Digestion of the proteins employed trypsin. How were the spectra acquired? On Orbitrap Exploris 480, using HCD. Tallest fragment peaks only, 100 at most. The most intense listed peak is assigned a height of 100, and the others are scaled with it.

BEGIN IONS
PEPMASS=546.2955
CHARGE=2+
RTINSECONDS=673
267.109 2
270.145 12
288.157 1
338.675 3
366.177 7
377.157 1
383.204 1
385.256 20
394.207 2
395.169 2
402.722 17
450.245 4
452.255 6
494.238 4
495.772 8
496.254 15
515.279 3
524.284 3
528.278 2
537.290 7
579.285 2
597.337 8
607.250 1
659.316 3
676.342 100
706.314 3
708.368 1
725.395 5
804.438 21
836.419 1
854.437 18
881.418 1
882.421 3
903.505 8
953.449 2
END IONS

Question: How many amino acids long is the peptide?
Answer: Residue count: 9.

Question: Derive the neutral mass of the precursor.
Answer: 1090.576 Da, the result of (m/z minus 1.00728) times 2.

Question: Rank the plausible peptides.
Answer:
1. TSVKPEQFR [0.99]

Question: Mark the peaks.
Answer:
b3-H2O	270.145
b3	288.157
y5²⁺	338.675
y6-NH3²⁺	394.207
y6²⁺	402.722
y3	450.245
y7²⁺	452.255
y8²⁺	495.772
precursor-H2O²⁺	537.290
y4	579.285
y5-NH3	659.316
y5	676.342
y6	804.438
y7	903.505
Looks chimeric with: VHEQPDPLR (2+, m/z 545.79): b3 366.177, y3 385.256, b4 494.238, y5 597.337, b6 706.314, y6 725.395, y7 854.437